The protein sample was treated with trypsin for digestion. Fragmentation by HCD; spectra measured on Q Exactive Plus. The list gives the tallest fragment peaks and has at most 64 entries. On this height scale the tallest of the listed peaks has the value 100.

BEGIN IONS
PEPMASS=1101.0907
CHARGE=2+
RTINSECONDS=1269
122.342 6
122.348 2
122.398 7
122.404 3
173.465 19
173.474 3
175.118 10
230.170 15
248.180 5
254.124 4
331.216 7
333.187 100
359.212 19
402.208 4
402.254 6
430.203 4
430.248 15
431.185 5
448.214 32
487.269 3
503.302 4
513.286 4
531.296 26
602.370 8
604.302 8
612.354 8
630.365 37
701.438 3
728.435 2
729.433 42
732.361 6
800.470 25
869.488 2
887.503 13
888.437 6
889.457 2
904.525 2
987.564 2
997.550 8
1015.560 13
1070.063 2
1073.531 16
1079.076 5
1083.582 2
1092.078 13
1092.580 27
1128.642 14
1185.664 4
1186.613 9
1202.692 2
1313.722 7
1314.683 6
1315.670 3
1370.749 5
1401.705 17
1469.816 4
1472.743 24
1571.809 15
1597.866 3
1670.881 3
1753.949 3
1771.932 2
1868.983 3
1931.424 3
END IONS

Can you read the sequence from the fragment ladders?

A neutral mass of 2200.167 Da follows from the precursor at m/z 1101.0907 with charge 2+.

y series, reading in from the C-terminus, initial value water plus a proton (19.018):
y1 175.118: +156.100 = R
y3 333.187: +158.069 = a gap that fits A + S, or G + T (order open)
y4 448.214: +115.027 = a gap consistent with D
y? 604.302: +156.088 = a gap that fits R, or G + V (order open)
y? 732.361: +128.059 = Q
y? 1073.531: +341.170 = a stretch of undetermined residues
y? 1186.613: +113.082 = L/I
y? 1314.683: +128.070 = Q
y? 1401.705: +87.022 = S
y? 1472.743: +71.038 = A
y? 1571.809: +99.066 = V
y? 1670.881: +99.072 = V
y? 1771.932: +101.051 = T
Remaining mass between the last y ion and MH+: 429.24 = a gap that fits A + E, after taking off the terminal +229.16 (order open)

b ions in order from the N-terminus, measured from a proton (1.007):
b1 359.212: +358.205 = E with the terminal +229.16
b2 430.248: +71.036 = A
b3 531.296: +101.048 = T
b4 630.365: +99.069 = V
b5 729.433: +99.068 = V
b6 800.470: +71.037 = A
b7 887.503: +87.033 = S
b8 1015.560: +128.057 = Q
b9 1128.642: +113.082 = L/I
b10 1185.664: +57.022 = G
b11 1313.722: +128.058 = Q
b12 1370.749: +57.027 = G
b13 1469.816: +99.067 = V
b14 1597.866: +128.050 = Q
b? 1753.949: +156.083 = a gap that fits R, or G + V (order open)
b? 1868.983: +115.034 = a gap consistent with D
Subtracting water and the last b ion from MH+: 314.18 = a stretch of undetermined residues

The steps fix [+229.1629]-EATVVASQLGQGVQ[156.083][115.034][158.069]R, where a mass stands for residues that they leave open. I and L are not distinguished.

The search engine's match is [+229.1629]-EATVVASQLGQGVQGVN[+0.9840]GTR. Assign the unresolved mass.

GV weighs 156.090, for the gap of 156.083.
N[+0.9840] weighs 115.027, for the gap of 115.034.
GT weighs 158.069, for the gap of 158.069.
Total: 2200.165 Da calculated, 2200.167 Da from the precursor.

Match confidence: almost certain, 99%
Fragment ions: y1 at 175.12 | cleaved tag at 230.17 | a1 at 331.22 | y3 at 333.19 | b1 at 359.21 | a2 at 402.25 | y4-H2O at 430.20 | b2 at 430.25 | y4-NH3 at 431.19 | y4 at 448.21 | a3 at 503.30 | b3-H2O at 513.29 | b3 at 531.30 | a4 at 602.37 | y6 at 604.30 | b4-H2O at 612.35 | b4 at 630.37 | a5 at 701.44 | b5 at 729.43 | y7 at 732.36 | b6 at 800.47 | b7-H2O at 869.49 | b7 at 887.50 | a8 at 987.56 | b8-H2O at 997.55 | b8 at 1015.56 | y11 at 1073.53 | parent-H2O 2+ at 1092.08 | parent-NH3 2+ at 1092.58 | b9 at 1128.64 | b10 at 1185.66 | y12 at 1186.61 | b11 at 1313.72 | y13 at 1314.68 | b12 at 1370.75 | y14 at 1401.71 | b13 at 1469.82 | y15 at 1472.74 | y16 at 1571.81 | b14 at 1597.87 | y17 at 1670.88 | b16 at 1753.95 | y18 at 1771.93 | b17 at 1868.98